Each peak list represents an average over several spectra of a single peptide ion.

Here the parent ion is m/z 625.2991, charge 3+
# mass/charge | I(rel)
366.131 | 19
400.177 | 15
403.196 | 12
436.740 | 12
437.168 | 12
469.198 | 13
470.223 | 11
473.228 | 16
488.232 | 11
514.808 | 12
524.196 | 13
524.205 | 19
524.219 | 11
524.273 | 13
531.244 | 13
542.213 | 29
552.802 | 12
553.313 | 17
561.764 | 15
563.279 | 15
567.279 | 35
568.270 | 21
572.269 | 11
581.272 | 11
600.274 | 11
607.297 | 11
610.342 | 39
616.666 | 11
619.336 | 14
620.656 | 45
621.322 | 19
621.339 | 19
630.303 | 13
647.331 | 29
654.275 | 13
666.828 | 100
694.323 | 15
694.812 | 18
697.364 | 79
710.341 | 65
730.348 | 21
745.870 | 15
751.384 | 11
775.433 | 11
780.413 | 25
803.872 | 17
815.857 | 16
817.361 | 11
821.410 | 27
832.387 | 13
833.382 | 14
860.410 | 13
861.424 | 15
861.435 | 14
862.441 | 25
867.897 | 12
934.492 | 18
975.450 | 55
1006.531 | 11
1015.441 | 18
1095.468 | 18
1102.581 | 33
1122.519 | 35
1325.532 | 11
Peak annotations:
  553.313 y5
  610.342 y6 +G
  697.364 y7 +S
  975.450 y9 +DY
  488.232 y9 2+
  1122.519 y10 +F
  561.764 y10 2+
  666.828 y12 2+ +PI
  710.341 y13 2+ +S
  745.870 y14 2+ +A
  568.270 y16 3+ +PD
  542.213 b7
  366.131 b5-H2O
  437.168 b6-H2O
  524.205 b7-H2O
  473.228 internal PIFD
First choice: GGGPDASPIFDYSGAHAVR
Conf.: almost certain, 99%
Other contenders: none found
PTMs: none; Chemical formula: C82H120N24O27

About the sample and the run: The sample was obtained from Zea mays. Acquired with CID fragmentation.